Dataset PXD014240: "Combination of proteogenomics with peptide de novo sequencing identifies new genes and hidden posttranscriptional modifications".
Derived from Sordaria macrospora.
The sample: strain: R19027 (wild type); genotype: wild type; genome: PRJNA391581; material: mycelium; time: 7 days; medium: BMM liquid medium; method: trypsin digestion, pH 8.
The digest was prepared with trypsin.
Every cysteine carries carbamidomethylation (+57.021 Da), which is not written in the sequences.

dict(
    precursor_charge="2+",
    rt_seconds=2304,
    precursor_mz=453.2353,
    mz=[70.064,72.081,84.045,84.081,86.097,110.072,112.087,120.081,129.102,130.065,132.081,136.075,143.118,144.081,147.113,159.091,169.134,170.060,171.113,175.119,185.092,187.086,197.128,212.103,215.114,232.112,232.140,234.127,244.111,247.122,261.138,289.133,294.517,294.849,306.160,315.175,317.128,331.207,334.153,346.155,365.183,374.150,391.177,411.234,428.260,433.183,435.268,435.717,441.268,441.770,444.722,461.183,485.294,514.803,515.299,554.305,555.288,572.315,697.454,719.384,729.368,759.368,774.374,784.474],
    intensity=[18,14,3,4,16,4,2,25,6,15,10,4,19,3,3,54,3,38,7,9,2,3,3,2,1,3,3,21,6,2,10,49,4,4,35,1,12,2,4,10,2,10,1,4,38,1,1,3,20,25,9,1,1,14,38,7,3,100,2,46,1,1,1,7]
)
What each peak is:
175.119 y1 +R
232.140 y2 +G
331.207 y3 +V
428.260 y4 +P
515.299 y5 +S
572.315 y6 +G
719.384 y7 +F
334.153 b2 +WF
391.177 b3 +G
215.114 y2-NH3
411.234 y4-NH3
554.305 y6-H2O
555.288 y6-NH3
306.160 a2
444.722 prec-NH3++
169.134 int PV-CO
185.092 int SP
197.128 int PV
70.064 imm P
72.081 imm V
112.087 imm R-NH3
120.081 imm F
159.091 imm W
Possible identities:
#1 WFGSPVGR - 99%
Molecular formula: C43H60N12O10
Monoisotopic mass: 904.4555 Da
Error: +0.6 ppm
Matched intensity: 55%
Backbone bonds with an ion: 7 of 7
Protein: glucan endo-1,3-beta-D-glucosidase (SMACR_03868, A0A8S8ZQ42)
Precursor neutral mass: 904.456 Da